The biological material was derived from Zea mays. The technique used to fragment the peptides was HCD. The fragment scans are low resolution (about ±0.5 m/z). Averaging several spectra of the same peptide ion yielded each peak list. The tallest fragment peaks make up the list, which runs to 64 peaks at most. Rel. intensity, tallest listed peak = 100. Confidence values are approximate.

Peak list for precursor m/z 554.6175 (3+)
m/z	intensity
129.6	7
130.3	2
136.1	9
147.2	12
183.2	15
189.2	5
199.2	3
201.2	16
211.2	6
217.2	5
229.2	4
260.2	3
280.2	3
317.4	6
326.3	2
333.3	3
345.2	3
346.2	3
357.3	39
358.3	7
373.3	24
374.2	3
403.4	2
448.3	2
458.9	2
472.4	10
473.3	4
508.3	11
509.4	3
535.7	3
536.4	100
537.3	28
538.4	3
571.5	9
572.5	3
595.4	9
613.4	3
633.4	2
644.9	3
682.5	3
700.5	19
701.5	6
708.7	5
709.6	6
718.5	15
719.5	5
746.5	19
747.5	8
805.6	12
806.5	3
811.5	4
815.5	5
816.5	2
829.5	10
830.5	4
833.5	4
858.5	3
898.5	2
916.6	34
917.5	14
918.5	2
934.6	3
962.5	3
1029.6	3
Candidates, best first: {"RSEYPLSEEVDPIK": "99%"}
PTMs: none; Order taken from the database: R1-E3
Interpreted peaks: Y immonium = 136.1, y1+ = 147.2, y2+ = 260.2, a3+ = 345.2, y3+ = 357.3, y3+ 13C = 358.3, b3+ = 373.3, b3+ 13C = 374.2, y8++ = 458.9, y4+ = 472.4, a4+ = 508.3, b4+ = 536.4, b4+ 13C = 537.3, y5+ = 571.5, y5+ 13C = 572.5, b5+ = 633.4, y6-H2O+ = 682.5, y6+ = 700.5, y6+ 13C = 701.5, a6+ = 718.5, b6+ = 746.5, b6+ 13C = 747.5, y7-H2O+ = 811.5, b7-H2O+ = 815.5, y7+ = 829.5, y7+ 13C = 830.5, b7+ = 833.5, y8-H2O+ = 898.5, y8+ = 916.6, y8+ 13C = 917.5, b8+ = 962.5, y9+ = 1029.6